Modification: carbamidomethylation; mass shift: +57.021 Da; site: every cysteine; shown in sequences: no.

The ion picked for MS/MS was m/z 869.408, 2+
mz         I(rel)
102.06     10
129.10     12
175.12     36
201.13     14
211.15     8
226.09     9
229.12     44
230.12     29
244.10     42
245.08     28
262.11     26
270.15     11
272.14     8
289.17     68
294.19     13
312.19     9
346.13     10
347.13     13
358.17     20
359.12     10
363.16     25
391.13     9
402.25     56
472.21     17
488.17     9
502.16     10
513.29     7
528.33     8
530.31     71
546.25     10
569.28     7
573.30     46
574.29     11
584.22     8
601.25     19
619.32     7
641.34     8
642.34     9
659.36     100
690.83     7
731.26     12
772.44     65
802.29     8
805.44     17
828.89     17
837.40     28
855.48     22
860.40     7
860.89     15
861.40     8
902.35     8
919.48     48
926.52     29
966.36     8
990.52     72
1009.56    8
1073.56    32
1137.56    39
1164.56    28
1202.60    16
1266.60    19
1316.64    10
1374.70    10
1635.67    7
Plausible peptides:
  LDENEM[Oxidation]AM[Oxidation]IEQLNR	0.99
Mods: oxidation on M6 and oxidation on M8
Protein's organism: Brochothrix thermosphacta
Neutral mass: 1736.801 Da
Peak annotations: 175.12 -> y1+; 289.17 -> y2+; 402.25 -> y3+; 530.31 -> y4+; 659.36 -> y5+; 772.44 -> y6+; 919.48 -> y7+; 990.52 -> y8+; 1137.56 -> y9+; 569.28 -> y9++; 1266.60 -> y10+; 690.83 -> y11++; 229.12 -> b2+; 358.17 -> b3+; 472.21 -> b4+; 601.25 -> b5+; 966.36 -> b8+; 272.14 -> y2-NH3+; 513.29 -> y4-NH3+; 641.34 -> y5-H2O+; 855.48 -> y7-CH4SO+; 926.52 -> y8-CH4SO+; 1073.56 -> y9-CH4SO+; 1202.60 -> y10-CH4SO+; 1316.64 -> y11-CH4SO+; 584.22 -> b5-NH3+; 731.26 -> b6-NH3+; 201.13 -> a2+; 837.40 -> p-CH4SO++; 860.40 -> p-H2O++; 860.89 -> p-NH3++; 226.09 -> internal-EN-H2O; 244.10 -> internal-EN; 245.08 -> internal-DE; 359.12 -> internal-DEN; 391.13 -> internal-NEM[Oxidation]; 488.17 -> internal-DENE; 102.06 -> immonium E

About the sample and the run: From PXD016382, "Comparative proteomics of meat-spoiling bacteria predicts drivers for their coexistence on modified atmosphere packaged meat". Digestion was done with trypsin. MS/MS on Q Exactive HF-X, fragmentation by HCD.